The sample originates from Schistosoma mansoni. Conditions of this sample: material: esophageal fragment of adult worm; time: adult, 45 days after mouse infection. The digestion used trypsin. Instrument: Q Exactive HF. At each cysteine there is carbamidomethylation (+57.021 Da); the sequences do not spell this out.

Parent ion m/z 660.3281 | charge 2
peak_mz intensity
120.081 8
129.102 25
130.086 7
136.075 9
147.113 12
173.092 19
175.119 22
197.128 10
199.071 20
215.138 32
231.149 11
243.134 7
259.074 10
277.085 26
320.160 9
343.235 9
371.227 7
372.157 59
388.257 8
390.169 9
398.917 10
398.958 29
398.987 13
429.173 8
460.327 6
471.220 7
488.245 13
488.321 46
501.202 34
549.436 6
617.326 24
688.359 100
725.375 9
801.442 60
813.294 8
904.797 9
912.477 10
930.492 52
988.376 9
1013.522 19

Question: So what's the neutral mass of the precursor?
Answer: Subtract 1.00728 from the m/z and multiply the result by 2: 1318.642 Da.

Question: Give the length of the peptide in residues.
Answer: A total of 11 residues.

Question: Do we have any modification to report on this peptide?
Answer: Yes, report oxidation on M3.

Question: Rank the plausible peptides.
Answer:
1. ELM(ox)ELANDQLK (confidence 99%)

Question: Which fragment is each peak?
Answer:
y1-H2O 129.102
y1-NH3 130.086
y1 147.113
a2 215.138
b2 243.134
internal-M(ox)E-H2O 259.074
internal-M(ox)E 277.085
y3-NH3 371.227
b3-H2O 372.157
y3 388.257
b3 390.169
internal-ANDQ 429.173
internal-NDQL 471.220
b4-H2O 501.202
y5 617.326
y6 688.359
y7 801.442
y8-H2O 912.477
y8 930.492
y9-CH4SO 1013.522

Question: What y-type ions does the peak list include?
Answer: y1, y3, y5, y6, y7 and y8.

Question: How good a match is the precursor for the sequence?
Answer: Using the theoretical m/z of 660.3292, one obtains an error of -1.7 ppm.

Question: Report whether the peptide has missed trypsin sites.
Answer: No.

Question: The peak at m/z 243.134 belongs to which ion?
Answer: At m/z 243.134: b2, corresponding to the first 2 residues (EL), charge 1+.